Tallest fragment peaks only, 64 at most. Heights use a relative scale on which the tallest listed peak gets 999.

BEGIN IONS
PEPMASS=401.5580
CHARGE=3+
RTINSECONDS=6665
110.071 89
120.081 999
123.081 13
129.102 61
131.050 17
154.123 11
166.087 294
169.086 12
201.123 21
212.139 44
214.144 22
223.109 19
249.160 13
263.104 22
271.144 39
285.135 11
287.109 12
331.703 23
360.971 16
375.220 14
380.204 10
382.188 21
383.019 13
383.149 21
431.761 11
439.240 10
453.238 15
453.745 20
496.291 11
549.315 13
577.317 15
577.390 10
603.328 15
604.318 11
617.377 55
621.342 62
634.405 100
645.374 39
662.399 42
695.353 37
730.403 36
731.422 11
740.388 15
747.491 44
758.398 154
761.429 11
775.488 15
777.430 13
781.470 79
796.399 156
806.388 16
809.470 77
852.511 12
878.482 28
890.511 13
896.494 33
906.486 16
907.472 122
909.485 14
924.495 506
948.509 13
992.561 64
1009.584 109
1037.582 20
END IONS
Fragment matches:
166.087	y1 +F
549.315	b4
662.399	b5 +I
331.703	b5(2+)
809.470	b6 +F
924.495	b7 +D
1037.582	b8 +L
212.139	b2-H2O
645.374	b5-NH3
906.486	b7-H2O
907.472	b7-NH3
453.745	b7-H2O(2+)
634.405	a5
781.470	a6
896.494	a7
1009.584	a8
263.104	FD internal
120.081	immonium F
Potential peptides:
* KTRYIFDLF, 0.99
Calculated monoisotopic mass: 1201.6495 Da
Mass error: +2.2 ppm
Intensity explained: 66%
Cleavages seen: 5 of 8
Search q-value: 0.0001
Source protein: Protein BUD31 homolog (BUD31, P41223)
Position in protein: 56-64
Protein's organism: Homo sapiens
Order not shown by the fragments: K1-Y4

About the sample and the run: This one is from Homo sapiens. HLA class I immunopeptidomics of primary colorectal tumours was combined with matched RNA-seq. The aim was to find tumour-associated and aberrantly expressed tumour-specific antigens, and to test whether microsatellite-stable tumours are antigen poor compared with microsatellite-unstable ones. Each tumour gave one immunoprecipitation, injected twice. Recorded for this sample: material: primary tumor tissue (colon); clinical group: colorectal adenocarcinoma; extract: HLA class I peptides (W6/32 immunoprecipitation). There was no protease digestion in this experiment. The peptides were measured on Orbitrap Ascend.